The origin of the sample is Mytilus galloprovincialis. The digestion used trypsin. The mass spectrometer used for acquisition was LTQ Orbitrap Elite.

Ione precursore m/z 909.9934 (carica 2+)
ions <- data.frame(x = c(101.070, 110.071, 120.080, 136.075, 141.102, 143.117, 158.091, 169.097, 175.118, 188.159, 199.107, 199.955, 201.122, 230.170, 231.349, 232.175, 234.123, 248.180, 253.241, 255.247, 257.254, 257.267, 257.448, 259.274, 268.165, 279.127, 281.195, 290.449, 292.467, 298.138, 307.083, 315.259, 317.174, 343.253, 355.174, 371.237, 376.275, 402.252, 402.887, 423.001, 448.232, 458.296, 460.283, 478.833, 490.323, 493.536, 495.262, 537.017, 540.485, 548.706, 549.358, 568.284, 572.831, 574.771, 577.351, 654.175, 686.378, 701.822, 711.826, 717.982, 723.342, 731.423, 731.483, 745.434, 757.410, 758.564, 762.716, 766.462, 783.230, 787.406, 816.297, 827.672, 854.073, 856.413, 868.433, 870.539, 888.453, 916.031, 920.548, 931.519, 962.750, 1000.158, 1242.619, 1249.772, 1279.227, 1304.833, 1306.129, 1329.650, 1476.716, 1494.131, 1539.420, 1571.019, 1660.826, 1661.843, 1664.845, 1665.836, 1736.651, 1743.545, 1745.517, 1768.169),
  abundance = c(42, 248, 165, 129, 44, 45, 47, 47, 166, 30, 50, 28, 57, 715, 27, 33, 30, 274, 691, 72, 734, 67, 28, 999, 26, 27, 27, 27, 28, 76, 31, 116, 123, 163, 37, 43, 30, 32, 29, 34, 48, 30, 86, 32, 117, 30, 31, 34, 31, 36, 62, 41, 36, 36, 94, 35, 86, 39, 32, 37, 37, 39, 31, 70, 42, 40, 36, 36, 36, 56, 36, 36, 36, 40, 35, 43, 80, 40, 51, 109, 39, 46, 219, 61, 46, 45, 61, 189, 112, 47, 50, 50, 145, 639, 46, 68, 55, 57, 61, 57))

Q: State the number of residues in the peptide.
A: 14 amino acid residues.

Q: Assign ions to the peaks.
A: 120.080 imm. F | 158.091 y1-17 | 175.118 y1 | 230.170 whole tag | 298.138 int(APE) | 315.259 a1 | 343.253 b1 | 355.174 int(PAW) | 371.237 y3-18 | 460.283 y4 | 490.323 b2 | 549.358 a3 | 577.351 b3 | 686.378 y6 | 745.434 b5 | 757.410 y7 | 888.453 y8 | 931.519 b6 | 1242.619 y11 | 1329.650 y12 | 1476.716 y13

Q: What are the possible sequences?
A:
#1 (+229.16)-LFSPAWMAPEALTR	0.99

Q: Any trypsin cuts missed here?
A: None present.